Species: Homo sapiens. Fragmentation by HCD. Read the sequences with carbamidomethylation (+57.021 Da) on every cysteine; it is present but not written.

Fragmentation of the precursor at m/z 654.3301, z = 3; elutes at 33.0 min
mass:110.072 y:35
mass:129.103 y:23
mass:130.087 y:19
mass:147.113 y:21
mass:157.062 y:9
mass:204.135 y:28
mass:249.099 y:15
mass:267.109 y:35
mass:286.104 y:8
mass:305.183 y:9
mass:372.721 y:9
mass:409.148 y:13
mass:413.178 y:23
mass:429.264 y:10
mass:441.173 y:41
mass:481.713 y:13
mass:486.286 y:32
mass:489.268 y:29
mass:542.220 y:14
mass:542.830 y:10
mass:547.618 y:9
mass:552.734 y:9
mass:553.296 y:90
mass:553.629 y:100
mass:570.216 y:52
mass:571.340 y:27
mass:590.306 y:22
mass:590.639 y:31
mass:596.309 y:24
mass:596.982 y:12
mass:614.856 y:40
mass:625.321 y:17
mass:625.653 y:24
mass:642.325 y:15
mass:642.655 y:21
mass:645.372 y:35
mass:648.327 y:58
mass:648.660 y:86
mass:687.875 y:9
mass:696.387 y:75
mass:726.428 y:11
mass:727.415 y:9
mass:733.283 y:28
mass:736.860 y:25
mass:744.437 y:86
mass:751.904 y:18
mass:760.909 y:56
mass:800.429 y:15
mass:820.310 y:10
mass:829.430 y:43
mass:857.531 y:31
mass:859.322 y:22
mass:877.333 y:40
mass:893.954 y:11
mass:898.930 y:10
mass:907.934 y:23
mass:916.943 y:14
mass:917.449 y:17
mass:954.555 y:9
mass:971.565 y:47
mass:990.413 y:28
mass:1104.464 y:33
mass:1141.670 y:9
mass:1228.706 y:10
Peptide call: SSEHEYSGLNIVRPSTGK
Certainty: 0.99
Molecular formula: C83H133N25O30; Theoretical neutral mass: 1959.9650 Da; Precursor error: +1.8 ppm; Share of listed intensity explained: 87%; Protein match: UBX domain-containing protein 2B (UBXN2B, Q14CS0); Residues: 66-83; Species: Homo sapiens; Neutral mass: 1959.968 Da
Peak assignments:
y1 147.113
y2 204.135
y3 305.183
y5 489.268
y6 645.372
y7 744.437
y7^2 372.721
y8^2 429.264
y9 971.565
y9^2 486.286
y10^2 542.830
y11 1141.670
y11^2 571.340
y12 1228.706
y12^2 614.856
y13^2 696.387
y14^2 760.909
y15^2 829.430
y15^3 553.296
y16^2 893.954
y16^3 596.309
y17^3 625.321
b4 441.173
b5 570.216
b6 733.283
b7 820.310
b8 877.333
b9 990.413
b10 1104.464
b10^2 552.734
b13^2 736.860
b17^2 907.934
y1-H2O 129.103
y1-NH3 130.087
y7-H2O 726.428
y7-NH3 727.415
y13-NH3^2 687.875
y14-H2O^2 751.904
b2-H2O 157.062
b3-H2O 286.104
b8-H2O 859.322
b17-H2O^2 898.930
a4 413.178
a5 542.220
parent-H2O^3 648.327
parent-NH3^3 648.660
internal-EH-H2O 249.099
internal-EH 267.109
immonium H 110.072
y15^3 iso1 553.629
y17^3 iso1 625.653